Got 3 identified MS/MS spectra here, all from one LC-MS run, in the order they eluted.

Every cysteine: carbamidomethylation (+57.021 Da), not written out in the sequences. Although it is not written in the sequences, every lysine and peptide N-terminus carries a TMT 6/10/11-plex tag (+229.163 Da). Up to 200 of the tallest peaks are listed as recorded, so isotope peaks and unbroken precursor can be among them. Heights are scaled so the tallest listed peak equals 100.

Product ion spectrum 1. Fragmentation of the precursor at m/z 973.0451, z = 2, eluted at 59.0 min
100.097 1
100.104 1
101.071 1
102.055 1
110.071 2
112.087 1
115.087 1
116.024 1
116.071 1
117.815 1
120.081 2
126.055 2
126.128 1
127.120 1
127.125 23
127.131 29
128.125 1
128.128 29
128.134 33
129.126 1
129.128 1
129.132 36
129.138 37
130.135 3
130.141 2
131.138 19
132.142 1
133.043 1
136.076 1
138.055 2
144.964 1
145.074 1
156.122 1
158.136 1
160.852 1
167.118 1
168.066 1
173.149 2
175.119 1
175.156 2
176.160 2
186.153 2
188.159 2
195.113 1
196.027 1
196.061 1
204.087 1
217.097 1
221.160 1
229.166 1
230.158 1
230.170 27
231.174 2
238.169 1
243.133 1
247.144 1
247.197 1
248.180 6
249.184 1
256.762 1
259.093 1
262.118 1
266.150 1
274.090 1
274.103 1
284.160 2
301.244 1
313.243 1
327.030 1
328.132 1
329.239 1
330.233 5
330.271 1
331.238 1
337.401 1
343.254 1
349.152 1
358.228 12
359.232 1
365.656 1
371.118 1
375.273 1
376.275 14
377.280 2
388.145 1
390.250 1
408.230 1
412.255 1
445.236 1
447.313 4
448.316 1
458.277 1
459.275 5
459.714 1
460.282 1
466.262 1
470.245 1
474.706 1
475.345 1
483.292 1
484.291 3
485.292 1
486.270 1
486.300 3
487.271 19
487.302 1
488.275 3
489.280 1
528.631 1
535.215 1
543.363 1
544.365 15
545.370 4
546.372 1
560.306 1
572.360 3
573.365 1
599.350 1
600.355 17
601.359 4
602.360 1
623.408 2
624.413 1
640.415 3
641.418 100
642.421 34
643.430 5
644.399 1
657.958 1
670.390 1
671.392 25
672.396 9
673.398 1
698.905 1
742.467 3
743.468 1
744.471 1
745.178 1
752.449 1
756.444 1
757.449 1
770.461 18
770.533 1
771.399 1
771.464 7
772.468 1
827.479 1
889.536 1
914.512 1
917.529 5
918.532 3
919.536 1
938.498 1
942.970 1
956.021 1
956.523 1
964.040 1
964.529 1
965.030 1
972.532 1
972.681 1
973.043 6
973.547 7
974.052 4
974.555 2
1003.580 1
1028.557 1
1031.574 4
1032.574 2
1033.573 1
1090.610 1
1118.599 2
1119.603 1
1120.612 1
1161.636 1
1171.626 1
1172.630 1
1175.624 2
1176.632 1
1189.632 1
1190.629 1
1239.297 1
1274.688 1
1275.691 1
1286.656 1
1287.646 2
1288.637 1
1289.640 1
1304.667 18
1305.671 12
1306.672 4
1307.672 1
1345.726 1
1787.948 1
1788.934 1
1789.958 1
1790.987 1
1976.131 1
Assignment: QELAVFNSADPPAK
P(correct): 0.99
Modified residues: only the fixed ones | Chemical formula: C82[13C]8H143N19[15N]2O26 | Protein match: Talin 1 (TLN1, I3K0F0) | Measured neutral mass: 1944.076 Da
Peak assignments: 641.418 [y(4)] | 129.138 [reporter ion] | 129.132 [reporter ion] | 642.421 [y(4)+i] | 128.134 [reporter ion] | 128.128 [reporter ion] | 127.131 [reporter ion] | 230.170 [tag ion] | 671.392 [b(4)] | 127.125 [reporter ion] | 131.138 [reporter ion] | 487.271 [b(2)] | 770.461 [b(5)] | 1304.667 [b(10)] | 600.355 [b(3)] | 544.365 [y(3)] | 376.275 [y(1)] | 1305.671 [b(10)+i] | 358.228 [b(1)] | 672.396 [b(4)+i] | 973.547 [precursor^2+i] | 771.464 [b(5)+i] | 973.043 [precursor^2] | 917.529 [b(6)] | 330.233 [a(1)] | 459.275 [a(2)] | 643.430 [y(4)+2i] | 601.359 [b(3)+i] | 447.313 [y(2)] | 1031.574 [b(7)] | 1306.672 [b(10)+2i] | 974.052 [precursor^2+2i] | 545.370 [y(3)+i] | 488.275 [b(2)+i] | 572.360 [a(3)] | 918.532 [b(6)+i] | 742.467 [a(5)] | 130.135 [reporter ion] | 120.081 [Imm-F] | 974.555 [precursor^2+3i] | 231.174 [tag ion+i] | 1175.624 [y(9)] | 1287.646 [b(10)-NH3] | 1032.574 [b(7)+i] | 1118.599 [b(8)] | 377.280 [y(1)+i] | 623.408 [y(4)-H2O] | 130.141 [reporter ion] | 359.232 [b(1)+i] | 772.468 [b(5)+2i] | 673.398 [b(4)+2i] | 889.536 [a(6)] | 756.444 [y(5)] | 266.150 [int(PPA)] | 1189.632 [b(9)] | 602.360 [b(3)+2i] | 1286.656 [b(10)-H2O] | 132.142 [reporter ion+i] | 573.365 [a(3)+i] | 195.113 [int(PP)] | 964.529 [precursor-NH3^2] | 1176.632 [y(9)+i] | 448.316 [y(2)+i] | 965.030 [precursor-NH3^2+i] | 919.536 [b(6)+2i] | 129.128 [reporter ion] | 128.125 [reporter ion] | 1171.626 [b(9)-H2O] | 1028.557 [y(8)] | 1345.726 [y(11)] | 546.372 [y(3)+2i] | 262.118 [int(FN)] | 1119.603 [b(8)+i] | 1275.691 [y(10)+i] | 1090.610 [a(8)] | 460.282 [a(2)+i] | 167.118 [int(PP-CO)] | 752.449 [b(5)-H2O] | 1190.629 [b(9)+i] | 1033.573 [b(7)+2i] | 1307.672 [b(10)+3i] | 757.449 [y(5)+i] | 388.145 [int(NSAD)] | 101.071 [Imm-Q] | 470.245 [b(2)-NH3] | 743.468 [a(5)+i] | 964.040 [precursor-H2O^2] | 744.471 [a(5)+2i] | 1172.630 [b(9)-H2O+i] | 914.512 [y(7)] | 127.120 [reporter ion] | 827.479 [y(6)] | 243.133 [int(EL)] | 331.238 [a(1)+i] | 129.126 [reporter ion] | 1274.688 [y(10)] | 1003.580 [a(7)] | 1120.612 [b(8)+2i] | 489.280 [b(2)+2i] | 349.152 [int(FNS)] | 102.055 [Imm-E] | 624.413 [y(4)-H2O+i] | 247.144 [int(VF)] | 274.103 [int(SAD)] | 126.128 [reporter ion]

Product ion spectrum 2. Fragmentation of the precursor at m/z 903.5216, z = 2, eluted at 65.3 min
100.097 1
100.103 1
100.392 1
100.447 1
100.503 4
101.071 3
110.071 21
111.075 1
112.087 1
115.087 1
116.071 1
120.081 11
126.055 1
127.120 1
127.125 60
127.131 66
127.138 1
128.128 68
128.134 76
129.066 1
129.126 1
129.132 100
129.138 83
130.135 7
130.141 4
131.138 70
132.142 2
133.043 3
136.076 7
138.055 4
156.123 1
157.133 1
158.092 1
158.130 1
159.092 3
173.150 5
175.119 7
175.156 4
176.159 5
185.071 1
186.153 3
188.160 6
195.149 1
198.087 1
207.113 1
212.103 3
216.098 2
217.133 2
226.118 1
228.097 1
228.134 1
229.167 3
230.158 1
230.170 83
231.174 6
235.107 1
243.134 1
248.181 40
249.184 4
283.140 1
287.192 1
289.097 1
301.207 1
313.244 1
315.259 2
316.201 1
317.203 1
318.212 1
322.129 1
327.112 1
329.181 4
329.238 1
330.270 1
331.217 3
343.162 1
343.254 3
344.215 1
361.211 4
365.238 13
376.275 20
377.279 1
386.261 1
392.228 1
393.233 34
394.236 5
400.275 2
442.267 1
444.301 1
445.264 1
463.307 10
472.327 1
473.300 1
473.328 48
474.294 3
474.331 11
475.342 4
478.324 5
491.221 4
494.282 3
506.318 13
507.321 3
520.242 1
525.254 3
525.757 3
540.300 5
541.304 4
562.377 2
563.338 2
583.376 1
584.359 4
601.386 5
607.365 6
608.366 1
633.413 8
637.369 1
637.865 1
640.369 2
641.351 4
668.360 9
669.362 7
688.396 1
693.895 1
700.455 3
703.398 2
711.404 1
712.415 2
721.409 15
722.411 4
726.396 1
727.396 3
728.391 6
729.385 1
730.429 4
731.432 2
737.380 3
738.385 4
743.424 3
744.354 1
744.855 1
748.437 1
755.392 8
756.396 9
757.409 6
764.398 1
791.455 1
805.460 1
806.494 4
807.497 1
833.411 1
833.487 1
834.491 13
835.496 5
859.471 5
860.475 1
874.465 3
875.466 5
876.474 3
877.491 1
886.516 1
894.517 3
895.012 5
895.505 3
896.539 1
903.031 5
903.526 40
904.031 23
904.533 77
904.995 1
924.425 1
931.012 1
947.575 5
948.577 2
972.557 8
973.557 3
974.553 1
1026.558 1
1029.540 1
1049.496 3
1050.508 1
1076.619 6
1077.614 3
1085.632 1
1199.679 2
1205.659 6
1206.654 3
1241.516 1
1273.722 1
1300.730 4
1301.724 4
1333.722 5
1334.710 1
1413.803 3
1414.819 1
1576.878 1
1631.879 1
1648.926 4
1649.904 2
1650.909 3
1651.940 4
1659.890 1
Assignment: YITNIIEEQPK
P(correct): 0.99
Modified residues: only the fixed ones | Chemical formula: C77[13C]8H138N16[15N]2O24 | Protein match: Protein farnesyltransferase/geranylgeranyltransferase type-1 subunit alpha (FNTA, I3KFG6) | Measured neutral mass: 1805.029 Da
Peak assignments: 129.132 [reporter ion] | 230.170 [tag ion] | 129.138 [reporter ion] | 128.134 [reporter ion] | 131.138 [reporter ion] | 128.128 [reporter ion] | 127.131 [reporter ion] | 127.125 [reporter ion] | 473.328 [y(2)] | 903.526 [precursor^2] | 393.233 [b(1)] | 904.031 [precursor^2+i] | 376.275 [y(1)] | 721.409 [b(4)] | 365.238 [a(1)] | 834.491 [b(5)] | 506.318 [b(2)] | 474.331 [y(2)+i] | 972.557 [y(6)] | 130.135 [reporter ion] | 136.076 [Imm-Y] | 607.365 [b(3)] | 1076.619 [b(7)] | 1205.659 [b(8)] | 231.174 [tag ion+i] | 601.386 [y(3)] | 394.236 [b(1)+i] | 478.324 [a(2)] | 895.012 [precursor-NH3^2] | 859.471 [y(5)] | 947.575 [b(6)] | 835.496 [b(5)+i] | 1333.722 [b(9)] | 730.429 [y(4)] | 722.411 [b(4)+i] | 584.359 [y(3)-NH3] | 1300.730 [y(9)] | 1301.724 [y(9)+i] | 329.181 [int(ITN)] | 130.141 [reporter ion] | 806.494 [a(5)] | 507.321 [b(2)+i] | 973.557 [y(6)+i] | 1206.654 [b(8)+i] | 1077.614 [b(7)+i] | 101.071 [Imm-Q] | 894.517 [precursor-H2O^2] | 1413.803 [y(10)] | 1199.679 [y(8)] | 712.415 [y(4)-H2O] | 132.142 [reporter ion+i] | 948.577 [b(6)+i] | 703.398 [b(4)-H2O] | 731.432 [y(4)+i] | 583.376 [y(3)-H2O] | 608.366 [b(3)+i] | 377.279 [y(1)+i] | 442.267 [int(ITNI)] | 127.120 [reporter ion] | 807.497 [a(5)+i] | 1414.819 [y(10)+i] | 129.126 [reporter ion] | 127.138 [reporter ion] | 974.553 [y(6)+2i] | 1085.632 [y(7)] | 860.475 [y(5)+i]

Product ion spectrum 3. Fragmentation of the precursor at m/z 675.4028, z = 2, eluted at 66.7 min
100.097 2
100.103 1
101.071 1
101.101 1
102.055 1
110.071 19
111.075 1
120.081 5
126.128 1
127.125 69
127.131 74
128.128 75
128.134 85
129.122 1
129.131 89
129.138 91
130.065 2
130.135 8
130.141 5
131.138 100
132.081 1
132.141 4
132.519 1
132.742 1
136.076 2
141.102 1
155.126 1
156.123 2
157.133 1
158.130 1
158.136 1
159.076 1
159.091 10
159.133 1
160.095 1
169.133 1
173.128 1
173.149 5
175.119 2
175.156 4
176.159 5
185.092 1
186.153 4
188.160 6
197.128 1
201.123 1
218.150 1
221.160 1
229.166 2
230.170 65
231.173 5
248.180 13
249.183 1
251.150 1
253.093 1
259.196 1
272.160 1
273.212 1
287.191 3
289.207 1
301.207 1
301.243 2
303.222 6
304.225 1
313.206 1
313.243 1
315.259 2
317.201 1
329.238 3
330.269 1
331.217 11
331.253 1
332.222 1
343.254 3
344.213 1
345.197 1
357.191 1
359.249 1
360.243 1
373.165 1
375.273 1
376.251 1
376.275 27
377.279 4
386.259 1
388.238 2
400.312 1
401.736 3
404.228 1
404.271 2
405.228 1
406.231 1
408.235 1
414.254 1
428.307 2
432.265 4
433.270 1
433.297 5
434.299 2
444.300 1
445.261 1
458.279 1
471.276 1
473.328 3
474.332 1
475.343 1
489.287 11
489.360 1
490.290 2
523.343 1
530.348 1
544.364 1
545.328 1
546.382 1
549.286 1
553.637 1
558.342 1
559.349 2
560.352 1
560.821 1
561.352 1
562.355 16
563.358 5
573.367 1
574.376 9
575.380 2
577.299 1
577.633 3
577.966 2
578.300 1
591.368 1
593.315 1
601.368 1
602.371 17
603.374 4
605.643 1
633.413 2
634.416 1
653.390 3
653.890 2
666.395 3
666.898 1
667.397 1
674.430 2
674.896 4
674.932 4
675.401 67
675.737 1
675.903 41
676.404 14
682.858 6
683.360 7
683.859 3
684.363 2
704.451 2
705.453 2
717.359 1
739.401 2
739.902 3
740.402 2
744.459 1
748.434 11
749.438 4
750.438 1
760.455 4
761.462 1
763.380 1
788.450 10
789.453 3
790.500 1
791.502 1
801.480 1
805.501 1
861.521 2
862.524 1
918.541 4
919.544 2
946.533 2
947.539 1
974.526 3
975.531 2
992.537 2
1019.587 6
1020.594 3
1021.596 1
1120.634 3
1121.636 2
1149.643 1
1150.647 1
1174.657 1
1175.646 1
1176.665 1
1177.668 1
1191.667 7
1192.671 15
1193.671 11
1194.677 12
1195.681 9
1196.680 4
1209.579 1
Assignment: TTGLWWK
P(correct): 0.99
Modified residues: only the fixed ones | Chemical formula: C60[13C]8H102N12[15N]2O14 | Protein match: Solute carrier family 25 member 24 (LOC100703492, A0A669E0K0) | Measured neutral mass: 1348.791 Da
Peak assignments: 131.138 [reporter ion] | 129.138 [reporter ion] | 129.131 [reporter ion] | 128.134 [reporter ion] | 128.128 [reporter ion] | 127.131 [reporter ion] | 127.125 [reporter ion] | 675.401 [precursor^2] | 230.170 [tag ion] | 675.903 [precursor^2+i] | 376.275 [y(1)] | 602.371 [b(4)] | 562.355 [y(2)] | 676.404 [precursor^2+2i] | 489.287 [b(3)] | 748.434 [y(3)] | 331.217 [b(1)] | 788.450 [b(5)] | 159.091 [Imm-W] | 574.376 [a(4)] | 130.135 [reporter ion] | 303.222 [a(1)] | 1019.587 [y(6)] | 130.141 [reporter ion] | 231.173 [tag ion+i] | 563.358 [y(2)+i] | 432.265 [b(2)] | 603.374 [b(4)+i] | 377.279 [y(1)+i] | 760.455 [a(5)] | 749.438 [y(3)+i] | 918.541 [y(5)] | 132.141 [reporter ion+i] | 789.453 [b(5)+i] | 1020.594 [y(6)+i] | 974.526 [b(6)] | 666.395 [precursor-H2O^2] | 975.531 [b(6)+i] | 490.290 [b(3)+i] | 575.380 [a(4)+i] | 861.521 [y(4)] | 919.544 [y(5)+i] | 946.533 [a(6)] | 404.271 [a(2)] | 666.898 [precursor-H2O^2+i] | 761.462 [a(5)+i] | 947.539 [a(6)+i] | 332.222 [b(1)+i] | 1021.596 [y(6)+2i] | 272.160 [int(TGL)] | 414.254 [b(2)-H2O] | 126.128 [reporter ion] | 160.095 [Imm-W+i] | 471.276 [b(3)-H2O] | 667.397 [precursor-H2O^2+2i] | 750.438 [y(3)+2i] | 545.328 [y(2)-NH3] | 862.524 [y(4)+i] | 433.270 [b(2)+i] | 304.225 [a(1)+i] | 357.191 [int(GLW)] | 359.249 [y(1)-NH3]

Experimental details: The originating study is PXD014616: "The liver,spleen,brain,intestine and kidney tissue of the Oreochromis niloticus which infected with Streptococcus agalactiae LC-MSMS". The sample was taken from Oreochromis niloticus niloticus. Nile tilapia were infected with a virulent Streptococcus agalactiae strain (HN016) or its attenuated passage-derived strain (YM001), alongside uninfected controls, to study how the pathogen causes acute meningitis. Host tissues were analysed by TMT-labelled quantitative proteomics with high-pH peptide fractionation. Tissue lysis in urea/SDS, reduction, alkylation, trypsin digestion, TMT labelling, pooling, high-pH reversed-phase fractionation, then nanoLC C18 with Q Exactive MS/MS (m/z 350-1300). The digest was prepared with trypsin. MS/MS on Q Exactive, fragmentation by HCD.